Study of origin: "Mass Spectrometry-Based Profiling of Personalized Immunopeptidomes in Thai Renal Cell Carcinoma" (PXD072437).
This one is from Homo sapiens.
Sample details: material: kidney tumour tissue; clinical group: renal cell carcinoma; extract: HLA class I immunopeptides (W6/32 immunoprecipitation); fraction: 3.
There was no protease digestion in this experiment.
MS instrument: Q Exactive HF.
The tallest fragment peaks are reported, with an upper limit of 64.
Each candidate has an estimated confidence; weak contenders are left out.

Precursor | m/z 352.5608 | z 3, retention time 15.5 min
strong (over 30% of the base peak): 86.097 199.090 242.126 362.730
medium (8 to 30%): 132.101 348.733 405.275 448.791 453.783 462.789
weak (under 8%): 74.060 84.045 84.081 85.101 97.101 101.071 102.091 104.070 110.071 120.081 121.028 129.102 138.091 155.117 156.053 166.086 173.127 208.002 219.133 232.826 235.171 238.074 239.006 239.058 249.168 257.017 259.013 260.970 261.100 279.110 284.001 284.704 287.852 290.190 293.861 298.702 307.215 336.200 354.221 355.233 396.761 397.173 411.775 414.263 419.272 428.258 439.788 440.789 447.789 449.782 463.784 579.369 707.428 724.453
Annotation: 84.05 = Imm-Q-NH3, 86.10 = Imm-L/I, 101.07 = Imm-Q, 132.10 = y1, 219.13 = y2, 249.17 = b4 2+, 290.19 = b5-NH3 2+, 298.70 = b5 2+, 354.22 = b6-NH3 2+, 362.73 = b6 2+, 419.27 = b7 2+, 453.78 = b8-H2O 2+, 462.79 = b8 2+, 579.37 = b5-NH3, 707.43 = b6-NH3, 724.45 = b6
Best hit: LRRAVQLSL
Assignment confidence: 0.99
Also possible: none found
Calculated monoisotopic mass: 1054.6611 Da
Share of listed intensity explained: 43%
Cleavages seen: 5 of 8
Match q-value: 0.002
Protein match: Protein mono-ADP-ribosyltransferase PARP14 (PARP14, Q460N5)
Residues: 897-905
Neutral mass: 1054.661 Da
Stretches of unproven order: L1-A4